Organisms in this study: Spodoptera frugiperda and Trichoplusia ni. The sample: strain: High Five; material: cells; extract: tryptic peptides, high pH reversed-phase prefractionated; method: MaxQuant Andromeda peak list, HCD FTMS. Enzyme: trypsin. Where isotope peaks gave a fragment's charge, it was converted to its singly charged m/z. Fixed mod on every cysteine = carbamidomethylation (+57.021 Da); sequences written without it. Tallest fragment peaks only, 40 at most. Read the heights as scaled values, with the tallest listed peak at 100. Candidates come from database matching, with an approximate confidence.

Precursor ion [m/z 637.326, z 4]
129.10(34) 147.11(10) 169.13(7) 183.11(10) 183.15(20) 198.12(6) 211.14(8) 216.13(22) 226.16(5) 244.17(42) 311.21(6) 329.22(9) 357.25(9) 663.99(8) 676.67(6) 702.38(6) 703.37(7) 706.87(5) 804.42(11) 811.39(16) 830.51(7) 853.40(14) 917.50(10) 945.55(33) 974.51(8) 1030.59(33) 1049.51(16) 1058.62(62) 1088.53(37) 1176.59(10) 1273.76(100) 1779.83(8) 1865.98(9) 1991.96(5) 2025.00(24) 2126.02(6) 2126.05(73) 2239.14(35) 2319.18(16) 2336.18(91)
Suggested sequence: (pyro)-QVPLTCGGHTRPVVHLDFSDVTK
Confidence: very likely, 90%
Modified residues: cyclisation to pyroglutamate on the N-terminus | Monoisotopic mass: 2545.2747 Da | Matched intensity: 37% | Backbone bonds with an ion: 6 of 22 | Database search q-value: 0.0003 | Observed mass: 2545.275 Da
Labelled peaks: 129.10 is y1-H2O, 147.11 is y1, 183.11 is a2, 329.22 is y3-H2O, 811.39 is y7, 2025.00 is y18, 2126.05 is y19, 2239.14 is y20, 2319.18 is y21-NH3, 2336.18 is y21